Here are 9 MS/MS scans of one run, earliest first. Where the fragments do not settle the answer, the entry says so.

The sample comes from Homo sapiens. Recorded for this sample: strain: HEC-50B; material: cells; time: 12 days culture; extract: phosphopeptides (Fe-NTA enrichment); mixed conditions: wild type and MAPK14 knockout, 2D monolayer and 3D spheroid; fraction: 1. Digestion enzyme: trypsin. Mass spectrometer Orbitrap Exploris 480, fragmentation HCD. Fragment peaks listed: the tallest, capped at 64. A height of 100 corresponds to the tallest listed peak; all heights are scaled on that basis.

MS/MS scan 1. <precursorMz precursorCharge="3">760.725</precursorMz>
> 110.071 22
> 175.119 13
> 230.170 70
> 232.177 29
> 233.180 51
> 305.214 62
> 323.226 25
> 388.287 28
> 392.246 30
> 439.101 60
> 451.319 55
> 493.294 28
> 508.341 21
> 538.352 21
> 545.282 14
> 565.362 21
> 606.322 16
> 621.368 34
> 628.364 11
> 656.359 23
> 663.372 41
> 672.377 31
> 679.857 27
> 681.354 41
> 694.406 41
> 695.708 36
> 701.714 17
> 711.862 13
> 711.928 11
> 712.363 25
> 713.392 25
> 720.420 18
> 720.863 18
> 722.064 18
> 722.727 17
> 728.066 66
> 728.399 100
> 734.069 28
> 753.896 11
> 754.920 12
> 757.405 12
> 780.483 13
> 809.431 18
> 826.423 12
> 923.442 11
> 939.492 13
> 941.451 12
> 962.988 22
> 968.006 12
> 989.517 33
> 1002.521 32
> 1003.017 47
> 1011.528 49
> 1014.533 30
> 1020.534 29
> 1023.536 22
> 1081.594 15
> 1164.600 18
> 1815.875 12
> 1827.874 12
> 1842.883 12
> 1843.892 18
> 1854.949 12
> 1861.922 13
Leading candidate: [TMTpro]-STYTS[Phospho]DK[TMTpro]DENK[TMTpro]
Posterior probability: 99%
Modifications: a TMTpro tag on the N-terminus, phosphorylation on S5, a TMTpro tag on K7 and a TMTpro tag on K11
From protein: Zinc finger CCCH domain-containing protein 15 (ZC3H15, Q8WU90)
Residues whose order the peaks leave open: S5-D6
Labelled peaks: {"y1": 451.32, "y2": 565.36, "y3": 694.41, "y4": 809.43, "y5++": 621.37, "b1": 392.25, "b2": 493.29, "b3": 656.36, "b4": 757.41, "y7-H3PO4++": 713.39, "b5-H3PO4": 826.42, "b6-H3PO4": 941.45, "a3": 628.36, "precursor-H3PO4+++": 728.07, "intact tag": 305.21, "precursor-H3PO4+++ iso1": 728.40}

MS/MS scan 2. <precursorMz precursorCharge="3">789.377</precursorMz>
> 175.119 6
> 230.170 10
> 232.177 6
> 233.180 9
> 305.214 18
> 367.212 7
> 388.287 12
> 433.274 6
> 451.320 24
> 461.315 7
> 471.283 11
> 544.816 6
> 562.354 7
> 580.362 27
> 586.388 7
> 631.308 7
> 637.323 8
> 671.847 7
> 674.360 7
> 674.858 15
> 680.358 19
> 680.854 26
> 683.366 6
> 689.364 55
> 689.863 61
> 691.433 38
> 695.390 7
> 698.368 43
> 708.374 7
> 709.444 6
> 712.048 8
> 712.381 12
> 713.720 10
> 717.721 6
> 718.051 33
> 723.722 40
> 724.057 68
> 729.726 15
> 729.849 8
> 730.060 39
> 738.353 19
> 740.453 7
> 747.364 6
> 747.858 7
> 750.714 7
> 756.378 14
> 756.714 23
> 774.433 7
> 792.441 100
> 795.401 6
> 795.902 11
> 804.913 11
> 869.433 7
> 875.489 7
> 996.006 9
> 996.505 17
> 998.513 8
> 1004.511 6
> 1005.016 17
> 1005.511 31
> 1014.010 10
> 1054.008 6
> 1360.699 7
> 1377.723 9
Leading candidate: [TMTpro]-RVSRS[Phospho]S[Phospho]FSSDPDEK[TMTpro] with an M+1 precursor
Posterior probability: 15%
Not ruled out: [TMTpro]-RVSRS[Phospho]SFS[Phospho]SDPDEK[TMTpro] with an M+1 precursor 15%; [TMTpro]-RVSRSS[Phospho]FS[Phospho]SDPDEK[TMTpro] with an M+1 precursor 10%; [TMTpro]-RVS[Phospho]RSSFS[Phospho]SDPDEK[TMTpro] with an M+1 precursor 10%
The fragments leave the site open.
Labelled peaks, taking the likeliest candidate: {"y1": 451.32, "y2": 580.36, "y3": 695.39, "y4": 792.44, "b1": 461.32, "y2-H2O": 562.35, "y4-H2O": 774.43, "b8-H3PO4++": 637.32, "b10-H3PO4++": 738.35, "precursor-H3PO4+++": 756.38, "intact tag": 305.21, "precursor-H3PO4+++ iso1": 756.71}

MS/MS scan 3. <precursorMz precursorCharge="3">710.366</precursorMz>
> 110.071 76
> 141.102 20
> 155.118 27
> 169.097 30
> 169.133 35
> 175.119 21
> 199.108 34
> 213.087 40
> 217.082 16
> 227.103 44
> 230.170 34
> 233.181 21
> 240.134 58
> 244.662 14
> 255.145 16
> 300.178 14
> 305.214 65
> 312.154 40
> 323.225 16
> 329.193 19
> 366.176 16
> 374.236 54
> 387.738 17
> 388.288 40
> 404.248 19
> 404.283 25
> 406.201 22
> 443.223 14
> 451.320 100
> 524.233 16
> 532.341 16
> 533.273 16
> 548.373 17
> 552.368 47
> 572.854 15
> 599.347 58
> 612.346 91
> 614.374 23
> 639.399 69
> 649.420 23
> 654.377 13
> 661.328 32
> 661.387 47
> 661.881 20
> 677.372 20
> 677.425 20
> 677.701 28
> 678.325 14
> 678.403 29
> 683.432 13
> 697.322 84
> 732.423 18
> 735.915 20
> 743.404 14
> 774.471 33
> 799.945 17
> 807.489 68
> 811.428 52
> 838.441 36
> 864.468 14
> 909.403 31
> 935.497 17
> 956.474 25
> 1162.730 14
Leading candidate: [TMTpro]-S[Phospho]PQPDPVDTPASTK[TMTpro] with an M+1 precursor
Posterior probability: 90%
Modifications: a TMTpro tag on the N-terminus, phosphorylation on S1 and a TMTpro tag on K14
From protein: Proliferation marker protein Ki-67 (MKI67, P46013)
Residues whose order the peaks leave open: S1-Q3, P4-D5, P6-T9, P10-A11
Labelled peaks: {"y1": 451.32, "y2": 552.37, "y3": 639.40, "y5": 807.49, "y5++": 404.25, "b3": 697.32, "b5": 909.40, "b3-H3PO4": 599.35, "b5-H3PO4": 811.43, "precursor-H3PO4+++": 677.37, "internal-DPV": 312.15, "internal-PDPVD": 524.23, "intact tag": 305.21, "precursor-H3PO4+++ iso1": 677.70}

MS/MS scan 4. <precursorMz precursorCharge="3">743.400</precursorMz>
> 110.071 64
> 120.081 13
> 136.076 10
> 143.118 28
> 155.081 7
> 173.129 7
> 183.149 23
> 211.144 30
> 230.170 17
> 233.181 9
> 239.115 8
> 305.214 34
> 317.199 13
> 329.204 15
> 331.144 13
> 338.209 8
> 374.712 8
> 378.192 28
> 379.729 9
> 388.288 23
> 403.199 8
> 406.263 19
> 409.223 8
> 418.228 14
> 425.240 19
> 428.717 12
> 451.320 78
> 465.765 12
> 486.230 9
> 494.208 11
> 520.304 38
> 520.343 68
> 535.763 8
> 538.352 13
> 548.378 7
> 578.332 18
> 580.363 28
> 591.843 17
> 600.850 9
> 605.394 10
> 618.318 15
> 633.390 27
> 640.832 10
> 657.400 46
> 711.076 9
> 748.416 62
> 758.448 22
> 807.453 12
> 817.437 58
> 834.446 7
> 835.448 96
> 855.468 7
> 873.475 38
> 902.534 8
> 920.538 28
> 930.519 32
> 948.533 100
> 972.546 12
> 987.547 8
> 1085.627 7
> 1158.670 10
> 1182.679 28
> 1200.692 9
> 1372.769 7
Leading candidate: [TMTpro]-TNLDSLPLVDTHS[Phospho]K[TMTpro]
Posterior probability: 99%
Modifications: a TMTpro tag on the N-terminus, phosphorylation on S13 and a TMTpro tag on K14
From protein: Vimentin (VIM, P08670)
Residues whose order the peaks leave open: P7-L8
Labelled peaks: {"y1": 451.32, "y2": 618.32, "y3++": 378.19, "y4++": 428.72, "y5++": 486.23, "y6++": 535.76, "y8++": 640.83, "b1": 406.26, "b2": 520.30, "b3": 633.39, "b4": 748.42, "b5": 835.45, "b6": 948.53, "b8": 1158.67, "b10": 1372.77, "y2-H3PO4": 520.34, "y3-H3PO4": 657.40, "y3-H3PO4++": 329.20, "y4-H3PO4": 758.45, "y4-H3PO4++": 379.73, "y5-H3PO4": 873.48, "y6-H3PO4": 972.55, "y7-H3PO4": 1085.63, "y8-H3PO4": 1182.68, "y8-H3PO4++": 591.84, "b5-H2O": 817.44, "b6-H2O": 930.52, "a3": 605.39, "a5": 807.45, "a6": 920.54, "internal-LP-CO": 183.15, "internal-LP": 211.14, "internal-TH": 239.12, "internal-PLVD": 425.24, "imm. H": 110.07, "intact tag": 305.21}

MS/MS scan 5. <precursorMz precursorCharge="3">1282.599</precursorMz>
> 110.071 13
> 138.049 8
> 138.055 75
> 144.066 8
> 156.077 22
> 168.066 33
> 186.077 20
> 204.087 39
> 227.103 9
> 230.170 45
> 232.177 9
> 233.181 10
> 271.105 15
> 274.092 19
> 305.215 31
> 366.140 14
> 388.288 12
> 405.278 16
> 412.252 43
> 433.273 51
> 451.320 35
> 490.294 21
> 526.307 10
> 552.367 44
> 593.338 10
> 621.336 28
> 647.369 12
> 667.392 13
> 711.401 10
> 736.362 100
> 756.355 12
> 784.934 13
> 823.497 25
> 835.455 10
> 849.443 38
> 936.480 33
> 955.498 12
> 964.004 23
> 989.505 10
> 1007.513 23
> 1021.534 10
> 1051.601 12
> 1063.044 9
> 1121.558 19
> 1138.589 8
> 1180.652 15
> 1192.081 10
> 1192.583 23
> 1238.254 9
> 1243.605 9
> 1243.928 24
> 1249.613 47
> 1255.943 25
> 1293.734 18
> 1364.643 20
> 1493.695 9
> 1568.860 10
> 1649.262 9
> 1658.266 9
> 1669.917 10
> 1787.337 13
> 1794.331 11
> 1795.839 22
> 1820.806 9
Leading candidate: [TMTpro]-QGMDLSANQDEET[Phospho]DQETFQLEIDRDTK[TMTpro] with an M+1 precursor
Posterior probability: 99%
Modifications: a TMTpro tag on the N-terminus, phosphorylation on T13 and a TMTpro tag on K27
From protein: Fascin (FSCN1, Q16658)
Residues whose order the peaks leave open: E12-T13, Q15-E16, I22-D23
Labelled peaks: {"y1": 451.32, "y2": 552.37, "y3": 667.39, "y4": 823.50, "y4++": 412.25, "y6": 1051.60, "y6++": 526.31, "y7": 1180.65, "y8": 1293.73, "y8++": 647.37, "y9++": 711.40, "y10": 1568.86, "y10++": 784.93, "y11": 1669.92, "y11++": 835.46, "y13++": 964.00, "y14++": 1021.53, "b1": 433.27, "b2": 490.29, "b3": 621.34, "b4": 736.36, "b5": 849.44, "b6": 936.48, "b7": 1007.51, "b8": 1121.56, "b9": 1249.61, "b10": 1364.64, "b11": 1493.70, "y13-NH3++": 955.50, "y15-H3PO4++": 1063.04, "y17-H3PO4++": 1192.08, "b7-H2O": 989.51, "b14-H3PO4": 1820.81, "a1": 405.28, "a3": 593.34, "intact tag": 305.22, "y17-H3PO4++ iso1": 1192.58}

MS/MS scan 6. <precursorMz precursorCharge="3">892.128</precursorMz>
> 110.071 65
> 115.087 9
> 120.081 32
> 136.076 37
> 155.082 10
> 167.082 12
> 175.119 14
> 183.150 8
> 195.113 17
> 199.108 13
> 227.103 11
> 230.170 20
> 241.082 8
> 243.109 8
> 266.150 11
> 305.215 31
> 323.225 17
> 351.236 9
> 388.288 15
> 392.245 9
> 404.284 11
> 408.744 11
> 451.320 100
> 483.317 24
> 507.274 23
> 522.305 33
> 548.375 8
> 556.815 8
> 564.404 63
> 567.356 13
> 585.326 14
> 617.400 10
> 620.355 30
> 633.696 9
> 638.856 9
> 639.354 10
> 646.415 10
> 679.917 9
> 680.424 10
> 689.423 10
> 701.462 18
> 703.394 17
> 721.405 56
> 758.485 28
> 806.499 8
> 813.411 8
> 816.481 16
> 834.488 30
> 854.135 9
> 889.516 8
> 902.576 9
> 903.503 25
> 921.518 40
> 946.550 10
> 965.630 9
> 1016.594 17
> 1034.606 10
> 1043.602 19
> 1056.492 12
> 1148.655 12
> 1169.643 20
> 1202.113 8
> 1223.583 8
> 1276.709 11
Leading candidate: [TMTpro]-SDLTISINQMGS[Phospho]PGMGHLK[TMTpro]
Posterior probability: 99%
Modifications: a TMTpro tag on the N-terminus, phosphorylation on S12 and a TMTpro tag on K19
From protein: B-cell CLL/lymphoma 9-like protein (BCL9L, Q86UU0)
Residues whose order the peaks leave open: M10-S12
Labelled peaks: {"y1": 451.32, "y2": 564.40, "y3": 701.46, "y3++": 351.24, "y4": 758.49, "y5": 889.52, "y6": 946.55, "y7": 1043.60, "y7++": 522.31, "b1": 392.25, "b2": 507.27, "b3": 620.36, "b4": 721.41, "b5": 834.49, "b6": 921.52, "b7": 1034.61, "b8": 1148.66, "b9": 1276.71, "y8-H3PO4++": 556.82, "y9-H3PO4": 1169.64, "y9-H3PO4++": 585.33, "b4-H2O": 703.39, "b5-H2O": 816.48, "b6-H2O": 903.50, "b7-H2O": 1016.59, "a5": 806.50, "internal-PG": 155.08, "internal-NQ": 243.11, "imm. H": 110.07, "intact tag": 305.22}

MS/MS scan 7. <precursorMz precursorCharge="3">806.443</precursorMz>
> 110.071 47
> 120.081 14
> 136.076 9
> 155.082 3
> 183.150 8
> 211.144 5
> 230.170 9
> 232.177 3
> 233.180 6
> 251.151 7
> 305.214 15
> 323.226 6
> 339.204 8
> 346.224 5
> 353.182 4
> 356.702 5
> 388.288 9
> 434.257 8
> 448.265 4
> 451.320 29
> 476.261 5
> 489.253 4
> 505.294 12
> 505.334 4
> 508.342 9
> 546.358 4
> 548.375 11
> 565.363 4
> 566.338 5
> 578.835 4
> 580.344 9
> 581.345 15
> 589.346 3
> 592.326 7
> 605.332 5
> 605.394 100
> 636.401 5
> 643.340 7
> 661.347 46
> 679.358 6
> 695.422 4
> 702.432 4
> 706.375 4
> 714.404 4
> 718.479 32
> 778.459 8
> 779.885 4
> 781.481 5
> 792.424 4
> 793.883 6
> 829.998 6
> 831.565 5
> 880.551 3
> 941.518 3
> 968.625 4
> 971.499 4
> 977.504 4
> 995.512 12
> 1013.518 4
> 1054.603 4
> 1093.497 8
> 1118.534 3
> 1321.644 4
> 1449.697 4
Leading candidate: [TMTpro]-EASS[Phospho]PPASPLQHLLPGK[TMTpro]
Posterior probability: 85%
Not ruled out: [TMTpro]-EASSPPAS[Phospho]PLQHLLPGK[TMTpro] 15%
The fragments leave the site open.
Modifications: a TMTpro tag on the N-terminus, phosphorylation on S4 and a TMTpro tag on K17
From protein: Protein Niban 2 (NIBAN2, Q96TA1)
Residues whose order the peaks leave open: P6-L10
Labelled peaks, taking the likeliest candidate: {"y1": 451.32, "y2": 508.34, "y3": 605.39, "y4": 718.48, "y5": 831.57, "y6": 968.63, "y12++": 781.48, "y13++": 830.00, "b1": 434.26, "b2": 505.29, "b3": 592.33, "b10": 1321.64, "b11": 1449.70, "b12++": 793.88, "b4-H3PO4": 661.35, "b8-H3PO4": 1013.52, "b8-H2O": 1093.50, "internal-PG": 155.08, "internal-PL-CO": 183.15, "internal-PL": 211.14, "internal-HL": 251.15, "internal-PLQ": 339.20, "internal-PPAS": 353.18, "internal-PLQH": 476.26, "internal-PLQHL": 589.35, "internal-PLQHLL": 702.43, "imm. H": 110.07, "intact tag": 305.21}

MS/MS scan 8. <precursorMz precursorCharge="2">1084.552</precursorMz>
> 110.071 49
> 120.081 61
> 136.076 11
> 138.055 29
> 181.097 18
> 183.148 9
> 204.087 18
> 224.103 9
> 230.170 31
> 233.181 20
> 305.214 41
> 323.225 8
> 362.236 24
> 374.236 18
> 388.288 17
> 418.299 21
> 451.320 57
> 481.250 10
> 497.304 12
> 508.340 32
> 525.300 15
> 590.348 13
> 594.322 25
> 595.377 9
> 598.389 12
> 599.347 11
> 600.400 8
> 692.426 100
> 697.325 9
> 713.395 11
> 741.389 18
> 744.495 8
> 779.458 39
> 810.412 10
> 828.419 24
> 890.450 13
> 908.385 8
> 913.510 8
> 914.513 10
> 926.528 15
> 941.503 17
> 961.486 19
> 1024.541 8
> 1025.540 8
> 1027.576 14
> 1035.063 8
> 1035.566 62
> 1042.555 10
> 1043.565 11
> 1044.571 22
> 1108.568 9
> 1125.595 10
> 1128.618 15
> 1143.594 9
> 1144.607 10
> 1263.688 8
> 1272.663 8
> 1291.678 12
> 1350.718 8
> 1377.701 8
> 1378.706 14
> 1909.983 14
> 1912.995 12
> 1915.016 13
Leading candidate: [TMTpro]-GYS[Phospho]FSLTTFSPSGK[TMTpro] with an M+1 precursor
Posterior probability: 98%
Modifications: a TMTpro tag on the N-terminus, phosphorylation on S3 and a TMTpro tag on K14
From protein: Proteasome subunit alpha type-2 (PSMA2, P25787)
Residues whose order the peaks leave open: S3-L6
Labelled peaks: {"y1": 451.32, "y2": 508.34, "y3": 595.38, "y4": 692.43, "y5": 779.46, "y6": 926.53, "y7": 1027.58, "y8": 1128.62, "b1": 362.24, "b2": 525.30, "b3-H3PO4": 594.32, "b4-H3PO4": 741.39, "b5-H3PO4": 828.42, "b5-H2O": 908.39, "b6-H3PO4": 941.50, "b7-H3PO4": 1042.56, "b8-H3PO4": 1143.59, "b10-H3PO4": 1377.70, "a2": 497.30, "precursor-H3PO4++": 1035.06, "imm. F": 120.08, "imm. Y": 136.08, "intact tag": 305.21, "precursor-H3PO4++ iso1": 1035.57, "b7-H3PO4 iso1": 1043.57, "b8-H3PO4 iso1": 1144.61, "b10-H3PO4 iso1": 1378.71}

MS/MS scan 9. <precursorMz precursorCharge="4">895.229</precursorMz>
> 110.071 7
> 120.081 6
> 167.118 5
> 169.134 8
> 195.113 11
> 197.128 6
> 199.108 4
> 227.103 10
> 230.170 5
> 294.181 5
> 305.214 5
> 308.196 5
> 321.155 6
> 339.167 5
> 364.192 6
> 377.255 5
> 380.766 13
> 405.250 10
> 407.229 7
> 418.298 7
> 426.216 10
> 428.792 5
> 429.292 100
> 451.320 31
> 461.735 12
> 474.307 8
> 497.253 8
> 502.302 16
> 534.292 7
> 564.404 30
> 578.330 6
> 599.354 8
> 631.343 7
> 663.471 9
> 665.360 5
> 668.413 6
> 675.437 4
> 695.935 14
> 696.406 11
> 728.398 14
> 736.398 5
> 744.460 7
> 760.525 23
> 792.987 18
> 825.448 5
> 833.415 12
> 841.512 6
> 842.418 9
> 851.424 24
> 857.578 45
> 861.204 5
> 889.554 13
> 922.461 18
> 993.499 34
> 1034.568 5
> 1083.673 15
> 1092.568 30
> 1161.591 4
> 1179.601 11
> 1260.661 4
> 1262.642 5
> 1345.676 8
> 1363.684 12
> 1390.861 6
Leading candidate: [TMTpro]-LC[Carbamidomethyl]SADAAVSTTPPGS[Phospho]PPPPPPLPEPPVLK[TMTpro]
Posterior probability: 55%
Not ruled out: [TMTpro]-LC[Carbamidomethyl]SADAAVSTT[Phospho]PPGSPPPPPPLPEPPVLK[TMTpro] 30%; [TMTpro]-LC[Carbamidomethyl]SADAAVST[Phospho]TPPGSPPPPPPLPEPPVLK[TMTpro] 10%
The fragments leave the site open.
From protein: Death-inducer obliterator 1 (DIDO1, Q9BTC0)
Labelled peaks, taking the likeliest candidate: {"y1": 451.32, "y2": 564.40, "y3": 663.47, "y4": 760.53, "y4++": 380.77, "y5": 857.58, "y5++": 429.29, "y7": 1083.67, "y10": 1390.86, "y10++": 695.94, "y11++": 744.46, "y12++": 792.99, "y13++": 841.51, "b1": 418.30, "b2": 578.33, "b3": 665.36, "b4": 736.40, "b5": 851.42, "b6": 922.46, "b7": 993.50, "b8": 1092.57, "b9": 1179.60, "b5-H2O": 833.42, "b9-H2O": 1161.59, "b10-H2O": 1262.64, "b11-H2O": 1363.68, "internal-PP-CO": 167.12, "internal-PV-CO": 169.13, "internal-PP": 195.11, "internal-PV": 197.13, "internal-TP": 199.11, "internal-PE": 227.10, "internal-PPV": 294.18, "internal-PPL": 308.20, "internal-PPPL": 405.25, "internal-PPPPL": 502.30, "internal-PPLPE": 534.29, "internal-PPPPPL": 599.35, "internal-PPPLPE": 631.34, "intact tag": 305.21}